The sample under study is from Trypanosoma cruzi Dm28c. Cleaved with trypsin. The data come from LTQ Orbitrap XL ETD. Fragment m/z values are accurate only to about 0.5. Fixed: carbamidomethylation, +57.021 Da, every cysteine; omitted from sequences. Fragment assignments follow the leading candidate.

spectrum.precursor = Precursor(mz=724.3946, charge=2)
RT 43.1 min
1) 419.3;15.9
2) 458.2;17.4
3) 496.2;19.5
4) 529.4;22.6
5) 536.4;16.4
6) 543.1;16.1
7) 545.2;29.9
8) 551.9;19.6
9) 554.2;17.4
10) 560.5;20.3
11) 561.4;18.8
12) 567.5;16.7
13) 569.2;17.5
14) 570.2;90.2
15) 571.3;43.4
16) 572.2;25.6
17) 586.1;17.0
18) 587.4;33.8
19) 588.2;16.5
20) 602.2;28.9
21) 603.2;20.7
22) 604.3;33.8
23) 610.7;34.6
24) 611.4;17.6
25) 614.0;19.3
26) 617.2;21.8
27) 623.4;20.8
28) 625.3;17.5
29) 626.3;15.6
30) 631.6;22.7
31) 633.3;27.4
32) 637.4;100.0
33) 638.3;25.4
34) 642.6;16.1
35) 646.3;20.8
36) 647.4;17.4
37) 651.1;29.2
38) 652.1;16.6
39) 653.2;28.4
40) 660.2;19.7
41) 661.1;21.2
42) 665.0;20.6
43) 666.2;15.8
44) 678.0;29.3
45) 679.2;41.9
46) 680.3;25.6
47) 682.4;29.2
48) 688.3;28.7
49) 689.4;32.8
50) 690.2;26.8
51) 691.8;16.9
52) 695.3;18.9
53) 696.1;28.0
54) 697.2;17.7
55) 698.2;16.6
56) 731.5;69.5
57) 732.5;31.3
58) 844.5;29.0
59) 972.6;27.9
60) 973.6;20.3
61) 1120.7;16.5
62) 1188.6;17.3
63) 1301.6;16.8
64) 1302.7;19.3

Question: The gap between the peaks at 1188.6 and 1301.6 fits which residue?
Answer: Subtraction gives 113.0, which matches the residue mass of leucine or isoleucine (L/I) (113.1).

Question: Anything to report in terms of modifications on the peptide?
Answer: Yes, modified as follows: oxidation on M5.

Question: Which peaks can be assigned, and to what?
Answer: 545.2 is y5, 731.5 is y7, 844.5 is y8, 972.6 is y9, 560.5 is y10++, 610.7 is y11++, 646.3 is y12++, 696.1 is y13++, 604.3 is b6, 1188.6 is b12, 1301.6 is b13, 637.4 is y12-H2O++, 458.2 is b5-H2O, 587.4 is b6-NH3, 588.2 is b6-NH3 isotope, 732.5 is y7 isotope, 973.6 is y9 isotope

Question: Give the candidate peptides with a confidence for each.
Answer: GVATM[Oxidation]QIGETAILK (99%)

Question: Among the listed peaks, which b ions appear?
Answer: b6, b12 and b13.

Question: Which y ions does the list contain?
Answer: y5, y7, y8, y9, y10, y11, y12 and y13.

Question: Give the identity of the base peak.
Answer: The ion at m/z 637.4 is y12-H2O++, corresponding to the last 12 residues (ATMQIGETAILK), charge 2+ after loss of water.

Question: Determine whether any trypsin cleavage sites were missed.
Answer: It has none.